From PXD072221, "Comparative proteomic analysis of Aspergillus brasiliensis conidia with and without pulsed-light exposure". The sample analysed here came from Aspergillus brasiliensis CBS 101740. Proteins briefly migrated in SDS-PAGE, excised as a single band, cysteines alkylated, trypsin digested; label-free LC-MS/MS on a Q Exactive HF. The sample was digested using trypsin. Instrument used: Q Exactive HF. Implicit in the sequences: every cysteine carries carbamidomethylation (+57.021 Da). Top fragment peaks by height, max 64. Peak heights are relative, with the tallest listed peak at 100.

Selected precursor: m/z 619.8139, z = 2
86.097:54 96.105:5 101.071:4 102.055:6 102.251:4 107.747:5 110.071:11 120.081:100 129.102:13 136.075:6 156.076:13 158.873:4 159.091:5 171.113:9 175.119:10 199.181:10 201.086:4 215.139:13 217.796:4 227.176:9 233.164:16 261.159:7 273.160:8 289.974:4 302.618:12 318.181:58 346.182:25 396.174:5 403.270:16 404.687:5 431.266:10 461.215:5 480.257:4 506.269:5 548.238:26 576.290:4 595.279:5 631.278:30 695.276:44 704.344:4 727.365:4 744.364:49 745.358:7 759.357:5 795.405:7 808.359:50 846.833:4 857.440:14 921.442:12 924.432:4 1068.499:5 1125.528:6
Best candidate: LGFIIM[Oxidation]SDGGGR, probability 0.99
Molecular formula: C53H87N15O17S | Precursor error: +0.6 ppm | Explained intensity: 77% | Bonds covered: 9 of 11 | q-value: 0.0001 | From protein: Glutamate decarboxylase (ASPBRDRAFT_46120, A0A1L9UAY6) | Position in protein: 376-387 | Organism: Aspergillus brasiliensis
Ion assignments:
ion	m/z
Imm-L/I	86.097
Imm-F	120.081
b2	171.113
y1	175.119
internal-II-CO	199.181
internal-II	227.176
internal-FI-CO	233.164
internal-FI	261.159
b3	318.181
y4	346.182
y8-NH3(2+)	396.174
a4	403.270
y8(2+)	404.687
b4	431.266
y5	461.215
y6	548.238
y7-CH4SO	631.278
y7	695.276
y8-CH4SO	744.364
y8	808.359
y9-CH4SO	857.440
y9	921.442
y10	1068.499
y11	1125.528